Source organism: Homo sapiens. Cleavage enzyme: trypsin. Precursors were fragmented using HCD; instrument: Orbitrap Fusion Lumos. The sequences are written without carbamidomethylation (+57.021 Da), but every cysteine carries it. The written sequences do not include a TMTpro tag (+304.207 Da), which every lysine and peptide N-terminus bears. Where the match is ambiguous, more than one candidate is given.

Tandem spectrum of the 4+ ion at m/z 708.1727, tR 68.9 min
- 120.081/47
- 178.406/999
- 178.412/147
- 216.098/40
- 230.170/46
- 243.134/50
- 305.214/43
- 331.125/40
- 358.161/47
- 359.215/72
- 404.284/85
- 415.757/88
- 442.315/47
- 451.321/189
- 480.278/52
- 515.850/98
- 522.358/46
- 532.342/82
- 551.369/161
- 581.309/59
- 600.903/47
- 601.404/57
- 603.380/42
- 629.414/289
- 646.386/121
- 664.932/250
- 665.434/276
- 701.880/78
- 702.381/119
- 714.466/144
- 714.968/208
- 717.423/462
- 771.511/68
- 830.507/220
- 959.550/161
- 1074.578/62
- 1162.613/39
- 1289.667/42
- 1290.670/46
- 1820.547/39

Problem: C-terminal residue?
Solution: Residue: lysine (K).

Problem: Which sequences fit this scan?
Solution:
- VQGGALEDSQLVAGVAFKK (confidence 99%)

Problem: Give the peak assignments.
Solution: 120.081 imm F; 216.098 SQ internal; 243.134 LE internal; 305.214 tag ion; 331.125 DSQ internal; 358.161 LED internal; 404.284 b(1); 442.315 y(2)^2; 451.321 y(1); 515.850 y(3)^2; 532.342 b(2); 551.369 y(4)^2; 600.903 y(5)^2; 601.404 y(5)^2 M+1; 629.414 y(6)^2; 646.386 b(4); 664.932 y(7)^2; 665.434 y(7)^2 M+1; 714.466 y(8)^2; 714.968 y(8)^2 M+1; 717.423 b(5); 830.507 b(6); 959.550 b(7); 1074.578 b(8); 1289.667 b(10); 1290.670 b(10) M+1

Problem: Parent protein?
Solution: T-complex protein 1 subunit eta (CCT7, Q99832), residues 200 to 218.

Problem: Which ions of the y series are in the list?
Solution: y1, y2, y3, y4, y5, y6, y7 and y8.

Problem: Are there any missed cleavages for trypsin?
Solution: Cleavage was missed after K18, for a total of 1.

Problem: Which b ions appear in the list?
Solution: b1, b2, b4, b5, b6, b7, b8 and b10.